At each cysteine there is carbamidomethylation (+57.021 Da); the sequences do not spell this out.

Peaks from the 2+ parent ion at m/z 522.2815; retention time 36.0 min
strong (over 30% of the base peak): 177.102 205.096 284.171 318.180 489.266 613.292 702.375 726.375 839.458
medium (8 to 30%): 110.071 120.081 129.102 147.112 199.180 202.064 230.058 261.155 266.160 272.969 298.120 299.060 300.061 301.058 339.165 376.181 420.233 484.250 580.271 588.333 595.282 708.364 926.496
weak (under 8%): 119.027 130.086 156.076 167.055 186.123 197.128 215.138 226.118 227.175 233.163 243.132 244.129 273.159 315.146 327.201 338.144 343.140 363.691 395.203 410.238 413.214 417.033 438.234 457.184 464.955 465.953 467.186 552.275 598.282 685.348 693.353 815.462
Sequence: GFIIEAEHK - 90%
PTMs: none
Chemical formula: C48H74N12O14
Theoretical neutral mass: 1042.5447 Da
Mass error: +3.5 ppm
Share of listed intensity explained: 59%
Bond coverage: 7 of 8
Protein: Thioredoxin domain-containing protein 3 (NME8, Q8N427)
Location: 181-189
Species: Homo sapiens
Observed mass: 1042.548 Da
Order taken from the database: G1-F2
Fragment assignments: 147.112 y1, 284.171 y2, 413.214 y3, 484.250 y4, 613.292 y5, 726.375 y6, 363.691 y6 2+, 839.458 y7, 420.233 y7 2+, 205.096 b2, 318.180 b3, 129.102 y1-H2O, 130.086 y1-NH3, 266.160 y2-H2O, 395.203 y3-H2O, 595.282 y5-H2O, 708.364 y6-H2O, 177.102 a2, 199.180 int II-CO, 215.138 int IE-CO, 227.175 int II, 243.132 int IE, 338.144 int AEH, 467.186 int EAEH, 110.071 Imm-H, 120.081 Imm-F

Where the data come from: The sample was prepared from Homo sapiens. Fragmentation by HCD.